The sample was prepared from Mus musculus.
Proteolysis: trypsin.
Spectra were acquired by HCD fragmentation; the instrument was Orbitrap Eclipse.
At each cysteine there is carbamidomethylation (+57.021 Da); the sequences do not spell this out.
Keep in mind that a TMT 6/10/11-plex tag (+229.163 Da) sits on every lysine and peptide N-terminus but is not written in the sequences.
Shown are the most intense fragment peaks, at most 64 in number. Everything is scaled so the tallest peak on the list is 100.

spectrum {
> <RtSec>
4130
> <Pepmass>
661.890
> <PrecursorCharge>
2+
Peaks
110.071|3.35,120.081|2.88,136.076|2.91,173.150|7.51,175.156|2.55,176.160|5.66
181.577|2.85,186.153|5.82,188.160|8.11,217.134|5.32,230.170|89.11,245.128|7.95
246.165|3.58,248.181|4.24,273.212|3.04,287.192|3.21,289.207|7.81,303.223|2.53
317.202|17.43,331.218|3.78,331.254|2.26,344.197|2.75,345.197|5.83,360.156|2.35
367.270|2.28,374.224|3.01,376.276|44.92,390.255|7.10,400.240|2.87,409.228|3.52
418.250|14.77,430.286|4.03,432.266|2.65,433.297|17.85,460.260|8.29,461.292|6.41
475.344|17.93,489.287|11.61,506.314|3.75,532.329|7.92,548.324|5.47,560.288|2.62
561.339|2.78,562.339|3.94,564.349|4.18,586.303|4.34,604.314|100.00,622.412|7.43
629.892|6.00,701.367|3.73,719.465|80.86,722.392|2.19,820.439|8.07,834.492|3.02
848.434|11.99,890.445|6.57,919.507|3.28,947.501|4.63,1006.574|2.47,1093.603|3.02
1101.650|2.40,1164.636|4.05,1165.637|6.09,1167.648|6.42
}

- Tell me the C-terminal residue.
  K, that is, lysine.

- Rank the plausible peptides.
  {"STADPFVK": "99%"}

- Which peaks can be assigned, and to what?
  604.314 = b(4)+, 230.170 = whole tag, 719.465 = y(4)+, 376.276 = y(1)+, 475.344 = y(2)+, 317.202 = b(1)+, 418.250 = b(2)+, 848.434 = b(6)+, 489.287 = b(3)+, 820.439 = a(6)+, 245.128 = int. PF, 289.207 = a(1)+, 622.412 = y(3)+, 390.255 = a(2)+, 461.292 = a(3)+, 217.134 = int. PF-CO, 947.501 = b(7)+, 586.303 = b(4)-H2O+, 701.367 = b(5)+, 919.507 = a(7)+, 834.492 = y(5)+, 120.081 = Imm-F, 400.240 = b(2)-H2O+, 344.197 = int. PFV, 1006.574 = y(7)+, 360.156 = int. DPF